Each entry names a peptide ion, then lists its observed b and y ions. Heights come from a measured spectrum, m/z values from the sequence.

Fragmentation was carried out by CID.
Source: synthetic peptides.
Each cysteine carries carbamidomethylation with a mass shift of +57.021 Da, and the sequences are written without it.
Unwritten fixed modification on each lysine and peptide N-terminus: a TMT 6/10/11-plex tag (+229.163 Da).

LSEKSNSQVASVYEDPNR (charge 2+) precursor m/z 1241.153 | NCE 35
386.215	999	y3
430.286	30	b2
501.242	80	y4
559.329	80	b3
630.284	20	y5
716.414	70	b9²⁺
751.933	30	b10²⁺
793.348	140	y6
795.449	30	b11²⁺
844.983	40	b12²⁺
892.416	70	y7
916.587	170	b4
926.514	20	b13²⁺
961.992	200	y15²⁺
979.448	170	y8
991.036	30	b14²⁺
1003.619	60	b5
1026.513	90	y16²⁺
1048.549	270	b15²⁺
1050.485	240	y9
1070.029	240	y17²⁺
1097.076	30	b16²⁺
1117.662	190	b6
1149.553	130	y10
1154.097	170	b17²⁺
1204.694	160	b7
1277.612	60	y11
1332.752	150	b8
1364.644	150	y12
1431.821	270	b9
1478.687	70	y13
1502.858	230	b10
1565.719	110	y14
1589.890	130	b11
1688.958	310	b12
1852.022	130	b13
1922.977	90	y15
1981.064	330	b14

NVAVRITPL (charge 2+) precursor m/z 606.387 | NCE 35
229.155	829	y2
330.202	180	y3
344.213	619	b1
385.250	999	y7²⁺
441.790	210	b6²⁺
443.286	480	y4
492.314	759	b7²⁺
514.319	649	b3
540.840	410	b8²⁺
599.388	130	y5
613.387	400	b4
698.456	200	y6
769.488	899	b5
868.561	549	y8
882.572	90	b6
983.620	639	b7

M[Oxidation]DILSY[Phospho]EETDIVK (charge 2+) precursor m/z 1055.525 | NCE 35
376.276	999	y1
377.206	180	b1
475.344	290	y2
492.233	260	b2
531.798	20	y7²⁺
588.428	789	y3
605.317	400	b3
696.828	100	y9²⁺
703.455	190	y4
718.401	360	b4
753.371	30	y10²⁺
804.503	220	y5
805.433	140	b5
809.913	100	y11²⁺
933.545	300	y6
1062.588	90	y7
1177.505	230	b7
1305.618	190	y8
1306.548	230	b8
1392.650	420	y9
1407.595	90	b9
1505.734	500	y10
1522.622	529	b10
1618.818	509	y11
1635.706	240	b11
1733.845	130	y12
1734.775	480	b12

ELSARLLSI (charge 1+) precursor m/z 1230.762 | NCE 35
359.213	73	b1
445.302	31	y4
472.297	208	b2
559.329	198	b3
601.403	62	y5
630.366	239	b4
672.440	83	y6
759.472	260	y7
786.467	333	b5
872.556	999	y8
899.551	114	b6
1012.635	125	b7
1099.667	187	b8

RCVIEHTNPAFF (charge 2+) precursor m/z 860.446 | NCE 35
313.155	40	y2
384.192	10	y3
386.271	30	b1
417.201	10	y7²⁺
481.245	140	y4
512.782	70	b6²⁺
546.302	10	b2
563.305	70	b7²⁺
587.798	20	y10²⁺
595.287	40	y5
620.327	559	b8²⁺
645.370	60	b3
667.814	50	y11²⁺
668.853	280	b9²⁺
696.335	60	y6
704.372	999	b10²⁺
758.454	220	b4
777.906	949	b11²⁺
833.394	400	y7
887.497	250	b5
962.437	60	y8
1024.556	140	b6
1075.521	20	y9
1125.604	90	b7
1174.589	10	y10
1239.647	430	b8
1334.620	20	y11